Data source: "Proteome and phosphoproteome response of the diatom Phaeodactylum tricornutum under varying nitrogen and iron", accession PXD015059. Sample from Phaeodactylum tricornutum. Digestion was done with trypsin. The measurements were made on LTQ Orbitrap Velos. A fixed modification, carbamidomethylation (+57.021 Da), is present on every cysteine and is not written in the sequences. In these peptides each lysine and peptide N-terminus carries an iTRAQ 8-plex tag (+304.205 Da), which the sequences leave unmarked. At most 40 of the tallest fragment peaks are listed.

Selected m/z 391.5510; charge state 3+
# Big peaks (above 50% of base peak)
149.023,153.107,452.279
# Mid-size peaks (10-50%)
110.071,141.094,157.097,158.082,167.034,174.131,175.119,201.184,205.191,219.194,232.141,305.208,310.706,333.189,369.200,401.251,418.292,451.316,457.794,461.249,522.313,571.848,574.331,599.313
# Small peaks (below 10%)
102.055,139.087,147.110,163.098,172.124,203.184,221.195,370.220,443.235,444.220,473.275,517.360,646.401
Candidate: FM(ox)IQTGR
ID confidence: high, 99%
Competing matches: none
Modifications: oxidation on M2
Calculated mass: 1171.6326 Da
Precursor mass error: -1.2 ppm
Matched intensity: 27%
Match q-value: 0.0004
Measured neutral mass: 1171.631 Da
Ions assigned: 175.119 [y1]; 232.141 [y2]; 333.189 [y3]; 370.220 [precursor-CH4SO(3+)]; 443.235 [y4-H2O]; 444.220 [y4-NH3]; 452.279 [b1]; 461.249 [y4]; 574.331 [y5]; 599.313 [b2]